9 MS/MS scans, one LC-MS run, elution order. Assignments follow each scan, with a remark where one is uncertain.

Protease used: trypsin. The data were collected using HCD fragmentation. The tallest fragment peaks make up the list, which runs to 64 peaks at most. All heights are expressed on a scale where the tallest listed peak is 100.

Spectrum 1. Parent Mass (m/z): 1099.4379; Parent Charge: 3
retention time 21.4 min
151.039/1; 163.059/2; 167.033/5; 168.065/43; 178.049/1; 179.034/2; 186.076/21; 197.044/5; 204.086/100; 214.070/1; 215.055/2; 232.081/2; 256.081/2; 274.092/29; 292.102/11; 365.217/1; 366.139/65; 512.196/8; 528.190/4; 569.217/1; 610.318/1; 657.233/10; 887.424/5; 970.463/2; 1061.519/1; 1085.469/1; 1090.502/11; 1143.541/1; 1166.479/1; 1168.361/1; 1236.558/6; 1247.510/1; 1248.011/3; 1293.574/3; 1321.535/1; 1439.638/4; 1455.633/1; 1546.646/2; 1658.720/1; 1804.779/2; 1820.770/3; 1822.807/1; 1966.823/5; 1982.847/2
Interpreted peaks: 365.217: y3, 610.318: y6, 168.065: HexNAc-2H2O, 186.076: HexNAc-H2O, 204.086: HexNAc, 274.092: NeuAc-H2O, 292.102: NeuAc, 366.139: HexHexNAc, 512.196: HexHexNAcFuc, 528.190: Hex2HexNAc, 657.233: HexHexNAcNeuAc, 887.424: Y0, 1090.502: Y1, 1236.558: Y1+Fuc, 1293.574: Y2, 1439.638: Y2+Fuc, 1455.633: Y3
Putative IDs:
  YNASSFAK, glycosylated (about 2409 Da of glycan, composition uncertain), probability 0.90

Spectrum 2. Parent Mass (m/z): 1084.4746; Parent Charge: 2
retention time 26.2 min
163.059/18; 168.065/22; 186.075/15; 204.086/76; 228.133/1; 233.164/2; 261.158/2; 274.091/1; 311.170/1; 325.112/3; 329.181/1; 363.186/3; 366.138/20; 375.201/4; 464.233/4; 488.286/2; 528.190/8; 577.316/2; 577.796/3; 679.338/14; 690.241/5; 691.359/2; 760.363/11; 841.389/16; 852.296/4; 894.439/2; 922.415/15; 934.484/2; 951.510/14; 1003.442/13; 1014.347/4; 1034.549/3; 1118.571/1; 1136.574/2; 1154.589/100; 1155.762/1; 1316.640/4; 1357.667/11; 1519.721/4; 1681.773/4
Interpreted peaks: 363.186: y3, 464.233: y4, 577.316: y5, 691.359: y6, 261.158: b2, 375.201: b3, 488.286: b4, 233.164: a2, 168.065: HexNAc-2H2O, 186.075: HexNAc-H2O, 204.086: HexNAc, 366.138: HexHexNAc, 528.190: Hex2HexNAc, 577.796: Y1²⁺, 679.338: Y2²⁺, 760.363: Y3²⁺, 841.389: Y4²⁺, 922.415: Y5²⁺, 951.510: Y0, 1154.589: Y1, 1357.667: Y2, 1519.721: Y3, 1681.773: Y4, 228.133: int LN, 311.170: int NLT-H2O, 329.181: int NLT
Putative IDs:
  FLN[Glycan:HexNAc2Hex5]LTSEK, probability 0.90

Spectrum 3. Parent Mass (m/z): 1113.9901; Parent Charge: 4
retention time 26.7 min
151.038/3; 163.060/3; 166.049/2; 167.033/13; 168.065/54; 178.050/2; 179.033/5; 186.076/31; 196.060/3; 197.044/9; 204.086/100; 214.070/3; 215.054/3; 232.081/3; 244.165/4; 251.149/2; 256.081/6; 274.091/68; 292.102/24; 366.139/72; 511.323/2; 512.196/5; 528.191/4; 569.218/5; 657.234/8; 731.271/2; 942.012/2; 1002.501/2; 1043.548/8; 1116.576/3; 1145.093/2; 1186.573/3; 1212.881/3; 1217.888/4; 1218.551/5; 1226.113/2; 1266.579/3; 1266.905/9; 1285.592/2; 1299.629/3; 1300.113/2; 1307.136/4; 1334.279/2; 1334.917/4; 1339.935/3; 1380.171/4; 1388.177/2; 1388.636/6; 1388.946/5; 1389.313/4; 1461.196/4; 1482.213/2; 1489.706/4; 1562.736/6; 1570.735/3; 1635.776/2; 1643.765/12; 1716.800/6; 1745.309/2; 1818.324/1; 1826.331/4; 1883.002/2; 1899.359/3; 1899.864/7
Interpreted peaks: nothing assigned
Putative IDs: unknown

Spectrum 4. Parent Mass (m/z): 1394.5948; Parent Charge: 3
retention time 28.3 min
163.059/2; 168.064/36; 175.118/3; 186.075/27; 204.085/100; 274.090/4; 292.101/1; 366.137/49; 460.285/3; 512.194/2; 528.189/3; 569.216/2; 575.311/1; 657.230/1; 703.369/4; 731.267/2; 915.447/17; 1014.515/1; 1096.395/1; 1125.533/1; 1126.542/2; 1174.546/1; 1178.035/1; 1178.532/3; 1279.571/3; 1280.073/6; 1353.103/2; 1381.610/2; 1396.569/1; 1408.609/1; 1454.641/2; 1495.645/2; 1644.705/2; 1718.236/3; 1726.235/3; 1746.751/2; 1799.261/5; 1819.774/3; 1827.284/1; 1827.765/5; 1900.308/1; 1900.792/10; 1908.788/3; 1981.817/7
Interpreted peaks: 175.118: y1, 460.285: y4, 575.311: y5, 703.369: y6, 915.447: y8, 1014.515: y9, 1174.546: y10, 1408.609: y12, 1495.645: y13, 168.064: HexNAc-2H2O, 186.075: HexNAc-H2O, 204.085: HexNAc, 366.137: HexHexNAc, 528.189: Hex2HexNAc, 1178.035: Y0²⁺, 1279.571: Y1²⁺, 1178.532: Y0²⁺ iso1, 1280.073: Y1²⁺ iso1
Putative IDs:
  GLTFQQNASSM[Oxidation]C[Carbamidomethyl]VPDQDTAIR with an N-glycan of about 1826 Da, composition not settled, taking the precursor as the M+1 isotope peak, probability 0.90

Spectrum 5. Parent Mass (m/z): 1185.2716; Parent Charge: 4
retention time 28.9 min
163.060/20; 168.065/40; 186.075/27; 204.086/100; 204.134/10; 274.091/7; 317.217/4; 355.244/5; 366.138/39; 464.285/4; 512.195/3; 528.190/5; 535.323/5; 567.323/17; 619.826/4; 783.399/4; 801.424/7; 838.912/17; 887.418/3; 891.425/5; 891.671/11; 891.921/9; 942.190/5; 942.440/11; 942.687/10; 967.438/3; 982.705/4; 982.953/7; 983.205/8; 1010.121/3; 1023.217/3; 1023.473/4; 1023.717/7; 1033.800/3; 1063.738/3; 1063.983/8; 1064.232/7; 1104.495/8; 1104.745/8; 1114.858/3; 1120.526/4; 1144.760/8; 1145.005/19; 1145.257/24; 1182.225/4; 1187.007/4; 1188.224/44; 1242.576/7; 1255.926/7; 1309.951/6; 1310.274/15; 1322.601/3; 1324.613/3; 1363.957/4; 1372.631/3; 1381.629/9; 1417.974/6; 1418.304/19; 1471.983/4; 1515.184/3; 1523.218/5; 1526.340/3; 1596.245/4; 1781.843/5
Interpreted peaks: 204.134: y2, 317.217: y3, 464.285: y4, 535.323: y5, 801.424: y7, 355.244: b3, 567.323: b5, 783.399: b7, 619.826: b11²⁺, 838.912: b15²⁺, 887.418: b16-NH3²⁺, 168.065: HexNAc-2H2O, 186.075: HexNAc-H2O, 204.086: HexNAc, 366.138: HexHexNAc, 528.190: Hex2HexNAc, 891.425: Y1⁴⁺, 942.190: Y2⁴⁺, 982.705: Y3⁴⁺, 1023.217: Y4⁴⁺, 1063.738: Y5⁴⁺, 1120.526: Y0³⁺, 1188.224: Y1³⁺, 1255.926: Y2³⁺, 1363.957: Y4³⁺, 1417.974: Y5³⁺, 1781.843: Y1²⁺, 891.671: Y1⁴⁺ iso1, 891.921: Y1⁴⁺ iso2, 942.440: Y2⁴⁺ iso1, 942.687: Y2⁴⁺ iso2, 982.953: Y3⁴⁺ iso1, 983.205: Y3⁴⁺ iso2, 1023.473: Y4⁴⁺ iso1, 1023.717: Y4⁴⁺ iso2, 1063.983: Y5⁴⁺ iso1, 1064.232: Y5⁴⁺ iso2, 1418.304: Y5³⁺ iso1
Putative IDs:
  VVRPDSELGERPPEDN[Glycan:HexNAc2Hex6]QSFQYDHEAFLGK, probability 0.90

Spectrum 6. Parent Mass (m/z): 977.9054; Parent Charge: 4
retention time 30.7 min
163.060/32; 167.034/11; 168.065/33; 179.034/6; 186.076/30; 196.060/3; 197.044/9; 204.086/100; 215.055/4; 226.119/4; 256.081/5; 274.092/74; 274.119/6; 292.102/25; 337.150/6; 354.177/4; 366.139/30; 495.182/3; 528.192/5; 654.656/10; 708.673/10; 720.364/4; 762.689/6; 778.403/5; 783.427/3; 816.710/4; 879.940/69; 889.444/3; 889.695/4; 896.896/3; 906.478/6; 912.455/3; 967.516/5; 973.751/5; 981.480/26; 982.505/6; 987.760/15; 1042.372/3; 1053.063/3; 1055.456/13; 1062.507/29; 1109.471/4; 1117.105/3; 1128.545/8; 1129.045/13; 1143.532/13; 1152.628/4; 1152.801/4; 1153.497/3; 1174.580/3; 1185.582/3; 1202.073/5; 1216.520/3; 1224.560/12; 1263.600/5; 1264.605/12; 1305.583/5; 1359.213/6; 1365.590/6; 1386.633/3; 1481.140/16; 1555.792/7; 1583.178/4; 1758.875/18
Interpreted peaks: nothing assigned
Putative IDs: unassigned

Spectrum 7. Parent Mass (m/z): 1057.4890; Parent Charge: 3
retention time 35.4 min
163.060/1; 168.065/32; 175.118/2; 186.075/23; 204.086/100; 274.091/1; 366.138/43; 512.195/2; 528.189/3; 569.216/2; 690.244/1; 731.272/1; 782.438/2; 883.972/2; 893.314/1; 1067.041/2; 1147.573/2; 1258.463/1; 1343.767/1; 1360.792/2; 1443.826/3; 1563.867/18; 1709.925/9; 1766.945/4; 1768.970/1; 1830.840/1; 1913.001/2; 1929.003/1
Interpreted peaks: nothing assigned
Putative IDs: no reliable match

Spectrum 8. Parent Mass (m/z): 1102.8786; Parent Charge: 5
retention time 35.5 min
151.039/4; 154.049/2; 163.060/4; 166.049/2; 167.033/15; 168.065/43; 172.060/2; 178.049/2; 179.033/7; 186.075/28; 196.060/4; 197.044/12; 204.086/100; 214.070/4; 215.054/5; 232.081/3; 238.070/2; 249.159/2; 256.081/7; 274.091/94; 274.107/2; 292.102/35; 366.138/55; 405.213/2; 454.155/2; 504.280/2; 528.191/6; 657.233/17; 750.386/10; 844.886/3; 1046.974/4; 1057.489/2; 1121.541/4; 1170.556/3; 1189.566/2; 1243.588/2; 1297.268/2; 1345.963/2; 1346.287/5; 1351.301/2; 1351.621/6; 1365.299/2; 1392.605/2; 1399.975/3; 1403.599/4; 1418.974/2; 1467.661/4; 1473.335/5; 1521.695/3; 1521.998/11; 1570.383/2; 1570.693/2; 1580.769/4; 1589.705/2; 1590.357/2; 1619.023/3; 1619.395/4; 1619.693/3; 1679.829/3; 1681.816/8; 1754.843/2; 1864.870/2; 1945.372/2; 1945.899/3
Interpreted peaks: 750.386: y7, 1057.489: y9, 1403.599: y13, 844.886: y16²⁺, 405.213: b3, 504.280: b4, 249.159: a2, 168.065: HexNAc-2H2O, 186.075: HexNAc-H2O, 204.086: HexNAc, 274.091: NeuAc-H2O, 292.102: NeuAc, 366.138: HexHexNAc, 528.191: Hex2HexNAc, 657.233: HexHexNAcNeuAc, 1121.541: Y1³⁺, 1297.268: Y4³⁺, 1681.816: Y1²⁺, 1754.843: Y1+Fuc²⁺
Putative IDs:
  YIQVVYLHNNN[Glycan:HexNAc4Hex5Fuc1NeuAc2]ISVVGSSDFC[Carbamidomethyl]PPGHNTK, probability 0.90

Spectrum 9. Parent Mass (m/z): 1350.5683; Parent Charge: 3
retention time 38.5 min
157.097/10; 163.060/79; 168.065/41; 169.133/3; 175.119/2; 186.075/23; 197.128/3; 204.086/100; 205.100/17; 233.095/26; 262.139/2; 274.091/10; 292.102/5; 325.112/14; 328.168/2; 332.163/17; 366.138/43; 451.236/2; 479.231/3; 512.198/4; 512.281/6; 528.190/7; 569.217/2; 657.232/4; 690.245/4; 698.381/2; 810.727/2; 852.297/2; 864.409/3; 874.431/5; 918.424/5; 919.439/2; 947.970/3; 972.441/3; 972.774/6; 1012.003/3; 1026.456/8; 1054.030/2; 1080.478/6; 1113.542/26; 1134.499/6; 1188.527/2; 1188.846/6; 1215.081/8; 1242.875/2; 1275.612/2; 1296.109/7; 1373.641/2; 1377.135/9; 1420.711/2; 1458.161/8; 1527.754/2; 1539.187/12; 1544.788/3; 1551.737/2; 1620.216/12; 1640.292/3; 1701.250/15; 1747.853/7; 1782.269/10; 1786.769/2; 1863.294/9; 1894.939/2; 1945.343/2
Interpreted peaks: 262.139: y2, 512.281: y4, 698.381: y6, 233.095: b2, 332.163: b3, 479.231: b4, 1527.754: y13-NH3, 205.100: a2, 451.236: a4, 168.065: HexNAc-2H2O, 186.075: HexNAc-H2O, 204.086: HexNAc, 366.138: HexHexNAc, 528.190: Hex2HexNAc, 864.409: Y3³⁺, 918.424: Y4³⁺, 972.441: Y5³⁺, 1012.003: Y0²⁺, 1113.542: Y1²⁺, 1215.081: Y2²⁺, 1296.109: Y3²⁺, 1377.135: Y4²⁺, 1458.161: Y5²⁺, 169.133: int PV-CO, 197.128: int PV, 328.168: int PVM, 972.774: Y5³⁺ iso1
Putative IDs:
  TMVFPVMYLNESVHIDK, glycosylated (about 2027 Da of glycan, composition uncertain), probability 0.90